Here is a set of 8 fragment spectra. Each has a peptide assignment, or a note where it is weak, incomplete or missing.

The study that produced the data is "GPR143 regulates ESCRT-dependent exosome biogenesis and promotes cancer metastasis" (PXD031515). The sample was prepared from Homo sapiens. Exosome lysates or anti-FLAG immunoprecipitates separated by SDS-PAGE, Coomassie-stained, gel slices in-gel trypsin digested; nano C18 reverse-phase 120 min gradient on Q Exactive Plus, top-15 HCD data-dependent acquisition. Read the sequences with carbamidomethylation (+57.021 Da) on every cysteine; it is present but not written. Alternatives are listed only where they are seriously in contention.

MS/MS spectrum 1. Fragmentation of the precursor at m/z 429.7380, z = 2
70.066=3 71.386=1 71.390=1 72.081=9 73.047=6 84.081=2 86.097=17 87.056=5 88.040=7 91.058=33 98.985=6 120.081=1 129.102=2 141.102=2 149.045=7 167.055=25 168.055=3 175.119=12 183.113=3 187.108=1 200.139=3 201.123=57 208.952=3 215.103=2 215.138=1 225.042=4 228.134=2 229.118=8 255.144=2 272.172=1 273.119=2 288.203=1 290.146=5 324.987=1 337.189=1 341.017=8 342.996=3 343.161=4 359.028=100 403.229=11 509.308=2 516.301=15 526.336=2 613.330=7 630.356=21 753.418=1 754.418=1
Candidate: unknown

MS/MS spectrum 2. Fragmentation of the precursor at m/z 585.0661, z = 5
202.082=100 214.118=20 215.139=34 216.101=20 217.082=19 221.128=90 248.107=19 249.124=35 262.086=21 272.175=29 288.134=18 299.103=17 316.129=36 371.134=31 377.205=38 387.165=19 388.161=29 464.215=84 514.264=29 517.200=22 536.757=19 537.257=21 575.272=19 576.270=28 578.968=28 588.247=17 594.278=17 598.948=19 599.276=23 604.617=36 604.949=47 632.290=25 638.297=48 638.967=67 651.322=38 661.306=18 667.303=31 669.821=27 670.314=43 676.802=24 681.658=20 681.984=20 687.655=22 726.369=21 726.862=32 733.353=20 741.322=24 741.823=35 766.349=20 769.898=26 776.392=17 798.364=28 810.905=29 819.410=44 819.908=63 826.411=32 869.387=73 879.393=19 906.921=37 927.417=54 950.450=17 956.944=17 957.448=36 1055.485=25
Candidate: unidentified

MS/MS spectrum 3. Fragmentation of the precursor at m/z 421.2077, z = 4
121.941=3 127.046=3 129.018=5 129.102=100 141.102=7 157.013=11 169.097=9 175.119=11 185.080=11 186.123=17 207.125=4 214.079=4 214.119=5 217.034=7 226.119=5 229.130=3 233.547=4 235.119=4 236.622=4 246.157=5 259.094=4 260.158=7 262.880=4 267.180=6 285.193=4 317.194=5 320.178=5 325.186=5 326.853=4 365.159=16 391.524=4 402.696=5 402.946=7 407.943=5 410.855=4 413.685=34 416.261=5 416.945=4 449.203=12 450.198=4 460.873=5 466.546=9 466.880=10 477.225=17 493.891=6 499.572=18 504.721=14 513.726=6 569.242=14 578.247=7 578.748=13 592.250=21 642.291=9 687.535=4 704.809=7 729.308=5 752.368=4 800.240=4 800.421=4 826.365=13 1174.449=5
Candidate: GKVNKEEAPHDCAAR, 99%
Mass error: +0.9 ppm
Cleavages seen: 13 of 14
Annotation: 175.119 is y1 | 246.157 is y2 | 317.194 is y3 | 477.225 is y4 | 592.250 is y5 | 729.308 is y6 | 365.159 is y6^2 | 826.365 is y7 | 413.685 is y7^2 | 449.203 is y8^2 | 513.726 is y9^2 | 578.247 is y10^2 | 642.291 is y11^2 | 466.546 is y12^3 | 499.572 is y13^3 | 186.123 is b2 | 285.193 is b3 | 229.130 is y2-17 | 504.721 is y9-18^2 | 569.242 is y10-18^2 | 169.097 is b2-17 | 267.180 is b3-18 | 320.178 is b6-17^2 | 207.125 is internal PH-28 | 214.119 is internal VN | 235.119 is internal PH | 259.094 is internal EE | 466.880 is y12^3 isotope

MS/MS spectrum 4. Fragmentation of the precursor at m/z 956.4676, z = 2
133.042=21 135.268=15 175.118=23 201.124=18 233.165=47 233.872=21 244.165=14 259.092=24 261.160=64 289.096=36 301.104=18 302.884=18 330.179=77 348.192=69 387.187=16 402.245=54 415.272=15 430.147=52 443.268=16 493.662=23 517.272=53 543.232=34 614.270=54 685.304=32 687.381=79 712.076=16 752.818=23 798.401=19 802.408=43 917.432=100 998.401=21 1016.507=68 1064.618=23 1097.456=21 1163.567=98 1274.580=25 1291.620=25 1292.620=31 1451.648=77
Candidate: LFSICQFVDDGIDLNR, 99%
Mass error: +0.5 ppm
Cleavages seen: 12 of 15
Annotation: 175.118 is y1 | 402.245 is y3 | 517.272 is y4 | 687.381 is y6 | 802.408 is y7 | 917.432 is y8 | 1016.507 is y9 | 1163.567 is y10 | 1291.620 is y11 | 1451.648 is y12 | 261.160 is b2 | 348.192 is b3 | 1274.580 is y11-17 | 330.179 is b3-18 | 443.268 is b4-18 | 233.165 is a2 | 201.124 is internal SI | 289.096 is internal CQ | 133.042 is Imm-C(cam) | 1292.620 is y11 isotope

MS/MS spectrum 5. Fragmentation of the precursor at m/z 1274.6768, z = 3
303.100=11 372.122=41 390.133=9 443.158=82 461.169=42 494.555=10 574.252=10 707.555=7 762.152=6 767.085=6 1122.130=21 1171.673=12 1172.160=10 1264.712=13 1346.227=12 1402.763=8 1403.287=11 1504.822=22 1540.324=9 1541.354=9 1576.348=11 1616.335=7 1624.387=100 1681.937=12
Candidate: no reliable match

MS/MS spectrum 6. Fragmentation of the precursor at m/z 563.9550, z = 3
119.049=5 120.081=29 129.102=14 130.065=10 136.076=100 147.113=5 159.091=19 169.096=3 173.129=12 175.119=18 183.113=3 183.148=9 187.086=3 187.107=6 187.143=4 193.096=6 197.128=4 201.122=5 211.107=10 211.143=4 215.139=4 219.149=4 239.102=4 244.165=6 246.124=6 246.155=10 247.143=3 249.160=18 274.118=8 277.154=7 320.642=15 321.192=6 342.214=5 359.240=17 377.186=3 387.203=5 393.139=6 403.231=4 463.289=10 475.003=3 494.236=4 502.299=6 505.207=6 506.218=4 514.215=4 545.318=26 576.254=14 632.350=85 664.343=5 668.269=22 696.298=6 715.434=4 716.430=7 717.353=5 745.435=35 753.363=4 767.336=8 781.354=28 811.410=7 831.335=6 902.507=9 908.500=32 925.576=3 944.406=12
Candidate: M[+15.9949]KNDYIYLSWLAR isolated at M+1, 99%
Cleavages seen: 9 of 12
Annotation: 175.119 is y1 | 246.155 is y2 | 359.240 is y3 | 545.318 is y4 | 632.350 is y5 | 745.435 is y6 | 908.500 is y7 | 505.207 is b4 | 668.269 is b5 | 781.354 is b6 | 342.214 is y3-17 | 717.353 is b6-64 | 753.363 is a6 | 173.129 is internal LS-28 | 183.113 is internal LS-18 | 201.122 is internal LS | 246.124 is internal SW-28 | 249.160 is internal YI-28 | 274.118 is internal SW | 277.154 is internal YI | 387.203 is internal LSW | 393.139 is internal NDY | 506.218 is internal NDYI | 136.076 is Imm-Y | 159.091 is Imm-W

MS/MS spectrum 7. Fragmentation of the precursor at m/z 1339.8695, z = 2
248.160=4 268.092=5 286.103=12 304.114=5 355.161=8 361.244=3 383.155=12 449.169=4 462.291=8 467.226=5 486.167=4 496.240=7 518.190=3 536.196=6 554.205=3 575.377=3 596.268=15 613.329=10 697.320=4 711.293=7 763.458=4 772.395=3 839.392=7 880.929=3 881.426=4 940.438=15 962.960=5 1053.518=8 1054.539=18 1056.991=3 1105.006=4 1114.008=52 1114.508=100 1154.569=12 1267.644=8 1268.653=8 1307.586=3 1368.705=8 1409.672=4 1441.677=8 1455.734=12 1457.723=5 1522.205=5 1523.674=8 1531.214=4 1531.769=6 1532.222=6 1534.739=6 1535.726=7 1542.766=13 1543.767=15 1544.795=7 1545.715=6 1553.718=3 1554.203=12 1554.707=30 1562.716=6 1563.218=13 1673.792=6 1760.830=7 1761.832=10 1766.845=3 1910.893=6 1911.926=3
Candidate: unidentified

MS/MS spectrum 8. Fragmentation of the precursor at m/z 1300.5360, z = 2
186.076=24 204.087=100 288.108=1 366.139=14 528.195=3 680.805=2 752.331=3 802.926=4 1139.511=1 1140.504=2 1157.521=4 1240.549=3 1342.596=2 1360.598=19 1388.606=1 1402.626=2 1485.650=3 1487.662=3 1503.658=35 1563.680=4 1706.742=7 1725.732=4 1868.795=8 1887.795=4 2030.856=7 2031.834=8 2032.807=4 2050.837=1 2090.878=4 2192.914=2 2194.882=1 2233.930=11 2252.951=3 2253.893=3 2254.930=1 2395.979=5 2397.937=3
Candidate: not identified